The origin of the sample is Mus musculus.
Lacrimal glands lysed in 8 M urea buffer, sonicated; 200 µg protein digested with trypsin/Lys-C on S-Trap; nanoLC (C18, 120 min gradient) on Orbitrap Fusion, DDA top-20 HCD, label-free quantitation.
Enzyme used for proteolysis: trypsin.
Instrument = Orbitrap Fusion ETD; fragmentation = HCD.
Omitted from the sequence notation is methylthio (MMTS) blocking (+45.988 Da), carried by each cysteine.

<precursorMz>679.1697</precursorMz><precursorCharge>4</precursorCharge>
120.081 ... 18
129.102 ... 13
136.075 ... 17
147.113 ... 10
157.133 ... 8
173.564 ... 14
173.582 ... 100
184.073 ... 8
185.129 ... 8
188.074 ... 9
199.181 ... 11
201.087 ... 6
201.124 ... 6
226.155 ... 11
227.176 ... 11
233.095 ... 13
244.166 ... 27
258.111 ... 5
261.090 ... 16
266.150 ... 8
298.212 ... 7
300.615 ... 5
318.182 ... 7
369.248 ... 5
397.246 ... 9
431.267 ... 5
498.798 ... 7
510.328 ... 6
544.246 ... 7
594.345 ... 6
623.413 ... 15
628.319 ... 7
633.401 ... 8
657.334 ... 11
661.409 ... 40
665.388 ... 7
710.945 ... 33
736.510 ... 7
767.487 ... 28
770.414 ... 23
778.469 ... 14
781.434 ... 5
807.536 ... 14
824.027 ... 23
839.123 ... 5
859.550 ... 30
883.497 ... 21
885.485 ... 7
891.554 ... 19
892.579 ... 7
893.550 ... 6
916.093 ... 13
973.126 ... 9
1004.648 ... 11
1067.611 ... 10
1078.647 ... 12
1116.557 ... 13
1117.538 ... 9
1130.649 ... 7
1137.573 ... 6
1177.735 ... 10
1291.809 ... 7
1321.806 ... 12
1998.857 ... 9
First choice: MEPSVLLLLALLVGFLLLLARGHPK
P(correct): 0.99
Modified residues: none | Monoisotopic mass: 2712.6492 Da | Matched intensity: 60% | Bonds covered: 18 of 24 | Measured neutral mass: 2712.650 Da
Assigned peaks: 147.113 y1; 244.166 y2; 594.345 y5; 665.388 y6; 778.469 y7; 891.554 y8; 1004.648 y9; 1321.806 y12; 661.409 y12^2+; 710.945 y13^2+; 767.487 y14^2+; 824.027 y15^2+; 859.550 y16^2+; 916.093 y17^2+; 1291.809 y24^2+; 261.090 b2; 544.246 b5; 657.334 b6; 770.414 b7; 883.497 b8; 1067.611 b10; 129.102 y1-H2O; 226.155 y2-H2O; 233.095 a2; 157.133 int. LA-CO; 185.129 int. LA; 199.181 int. LL-CO; 227.176 int. LL; 298.212 int. LLA; 318.182 int. GFL; 397.246 int. PSVL; 431.267 int. GFLL; 510.328 int. PSVLL; 623.413 int. PSVLLL; 120.081 immonium F